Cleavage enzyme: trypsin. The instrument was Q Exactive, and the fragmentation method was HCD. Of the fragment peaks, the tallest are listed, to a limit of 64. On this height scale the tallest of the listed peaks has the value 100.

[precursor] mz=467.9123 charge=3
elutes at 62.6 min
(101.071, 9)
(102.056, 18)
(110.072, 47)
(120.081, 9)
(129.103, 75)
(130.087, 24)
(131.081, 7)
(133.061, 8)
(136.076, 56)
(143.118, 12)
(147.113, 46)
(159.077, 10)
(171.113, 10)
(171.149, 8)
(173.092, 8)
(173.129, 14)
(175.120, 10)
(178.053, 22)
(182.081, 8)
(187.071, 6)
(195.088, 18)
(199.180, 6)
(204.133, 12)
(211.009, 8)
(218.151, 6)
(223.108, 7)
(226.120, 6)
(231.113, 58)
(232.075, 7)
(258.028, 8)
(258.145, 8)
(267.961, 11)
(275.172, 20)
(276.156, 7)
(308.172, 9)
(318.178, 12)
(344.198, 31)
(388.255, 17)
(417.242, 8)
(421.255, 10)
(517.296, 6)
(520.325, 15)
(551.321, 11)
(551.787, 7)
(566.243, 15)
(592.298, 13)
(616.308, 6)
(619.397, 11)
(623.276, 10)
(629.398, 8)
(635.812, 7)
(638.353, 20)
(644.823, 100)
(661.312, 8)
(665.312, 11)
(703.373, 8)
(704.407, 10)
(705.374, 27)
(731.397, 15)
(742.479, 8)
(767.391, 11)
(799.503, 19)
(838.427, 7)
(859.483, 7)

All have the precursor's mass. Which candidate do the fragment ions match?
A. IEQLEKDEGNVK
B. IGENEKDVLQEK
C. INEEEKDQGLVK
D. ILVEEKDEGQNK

Option: B; peptide: IGENEKDVLQEK. Counting the matched b and y ions gives 4 for A, 9 for B, 2 for C and 3 for D.

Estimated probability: 99%
Identified fragments:
mz,ion
644.823,y11++
129.103,y1-H2O+
147.113,y1+
130.087,y1-NH3+
102.056,E immonium
731.397,y6+
143.118,a2+
171.113,b2+
101.071,Q immonium
258.145,y2-H2O+
276.156,y2+
551.787,y9++
859.483,y7+
635.812,y11-H2O++
616.308,y10++
517.296,y4+
Probable second peptide in the scan: HGLIVVGNK, charge 2, m/z 468.79; its peaks: b2+ 195.088, b3+ 308.172, y3+ 318.178, b4+ 421.255, b5+ 520.325, b6+ 619.397, y6+ 629.398, y7+ 742.479, y8+ 799.503